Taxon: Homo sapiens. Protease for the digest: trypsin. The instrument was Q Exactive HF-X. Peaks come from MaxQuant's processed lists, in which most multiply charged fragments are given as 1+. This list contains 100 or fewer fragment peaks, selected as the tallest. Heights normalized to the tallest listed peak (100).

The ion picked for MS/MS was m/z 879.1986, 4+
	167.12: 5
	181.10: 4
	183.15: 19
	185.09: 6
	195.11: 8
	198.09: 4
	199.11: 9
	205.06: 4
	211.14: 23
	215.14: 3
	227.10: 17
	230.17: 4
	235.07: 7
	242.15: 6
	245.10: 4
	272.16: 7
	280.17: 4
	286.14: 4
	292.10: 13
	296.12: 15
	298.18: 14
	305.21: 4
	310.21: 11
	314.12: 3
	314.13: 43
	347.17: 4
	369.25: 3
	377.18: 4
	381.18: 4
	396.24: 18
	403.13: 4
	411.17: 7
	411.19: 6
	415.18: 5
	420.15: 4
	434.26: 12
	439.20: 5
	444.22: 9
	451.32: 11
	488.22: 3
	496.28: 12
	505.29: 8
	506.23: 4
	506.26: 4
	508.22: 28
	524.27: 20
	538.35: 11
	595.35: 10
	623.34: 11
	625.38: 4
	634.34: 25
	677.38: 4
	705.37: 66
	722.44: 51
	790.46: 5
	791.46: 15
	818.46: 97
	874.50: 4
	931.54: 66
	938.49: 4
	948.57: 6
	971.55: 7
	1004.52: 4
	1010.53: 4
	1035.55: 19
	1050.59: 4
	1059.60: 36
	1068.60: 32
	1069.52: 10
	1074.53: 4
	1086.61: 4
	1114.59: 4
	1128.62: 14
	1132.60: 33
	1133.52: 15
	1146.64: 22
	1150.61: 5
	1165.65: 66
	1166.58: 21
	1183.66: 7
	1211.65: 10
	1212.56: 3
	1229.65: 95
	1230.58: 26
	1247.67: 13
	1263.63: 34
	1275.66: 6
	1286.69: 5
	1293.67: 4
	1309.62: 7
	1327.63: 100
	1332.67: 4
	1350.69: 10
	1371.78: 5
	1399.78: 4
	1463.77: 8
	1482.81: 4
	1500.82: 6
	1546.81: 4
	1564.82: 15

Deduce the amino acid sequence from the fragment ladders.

The 4+ precursor at m/z 879.1986 corresponds to a neutral mass of 3512.765 Da.

y series, C-terminal residue first, counted from water plus a proton (19.018):
y1 451.32: +432.30 = K(+304.21)
y2 538.35: +87.03 = S
y3 625.38: +87.03 = S
y4 722.44: +97.06 = P
y? 1133.52: +411.08 = a gap, left open
y? 1230.58: +97.06 = P
y? 1327.63: +97.05 = P
How far from the last y ion to MH+? 2186.14 = a gap, left open

Take a proton (1.007) as the start and read the b series from the N-terminus:
b1 434.26: +433.25 = E with the terminal +304.21
b2 505.29: +71.03 = A
b3 634.34: +129.05 = E
b4 705.37: +71.03 = A
b5 818.46: +113.09 = L/I
b6 931.54: +113.08 = L/I
b7 1059.60: +128.06 = Q
b8 1146.64: +87.04 = S
b9 1293.67: +147.03 = M(+15.99)
b10 1350.69: +57.02 = G
b11 1463.77: +113.08 = L/I
b12 1564.82: +101.05 = T

Between the cleavages of b 1564.82 and y 1327.63, by the precursor mass: 622.33 = a gap, left open

So far the sequence reads [TMTpro]-EAEALLQSM[Oxidation]GLT<gap 622.33>PP<gap 411.08>PSSK[TMTpro], with masses in place of the unread parts. Any L could be I.

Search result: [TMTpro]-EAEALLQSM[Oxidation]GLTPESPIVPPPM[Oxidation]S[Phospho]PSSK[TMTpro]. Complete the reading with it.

Gap 622.33 -> PESPIV (622.333)
Gap 411.08 -> PM[Oxidation]S[Phospho] (411.087)
Total: 3512.768 Da calculated, 3512.765 Da from the precursor.

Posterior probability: 0.99
Fragment matches:
int PP-CO	167.12
int TP-H2O	181.10
int PI-CO	183.15
int SP	185.09
int PP	195.11
int TP	199.11
int M[Oxidation]G	205.06
int PI	211.14
int LT	215.14
int PE	227.10
int SM[Oxidation]	235.07
int LQ	242.15
int PM[Oxidation]	245.10
int GLT	272.16
int SPI-H2O	280.17
int SM[Oxidation]G	292.10
int PES-H2O	296.12
int SPI	298.18
intact tag	305.21
int PIV	310.21
int PES	314.13
y5-H3PO4++	396.24
int PESP	411.19
int TPES	415.18
int QSM[Oxidation]G	420.15
b1	434.26
int PPPM[Oxidation]	439.20
y1	451.32
b2	505.29
int PESPI	524.27
y2	538.35
int PESPIV	623.34
y3	625.38
b3	634.34
a4	677.38
b4	705.37
y4	722.44
a5	790.46
y5-H3PO4	791.46
b5	818.46
b6	931.54
y6-H3PO4	938.49
y7-H3PO4	1035.55
b7	1059.60
y7-CH4SO	1069.52
b8-H2O	1128.62
y8-H3PO4	1132.60
y7	1133.52
b8	1146.64
y8-CH4SO	1166.58
y8-H2O	1212.56
y9-H3PO4	1229.65
y8	1230.58
y9-CH4SO	1263.63
b9-H2O	1275.66
b10-CH4SO	1286.69
b9	1293.67
y9-H2O	1309.62
y9	1327.63
b10-H2O	1332.67
b10	1350.69
b11-CH4SO	1399.78
b11	1463.77
b12-CH4SO	1500.82
b12-H2O	1546.81
b12	1564.82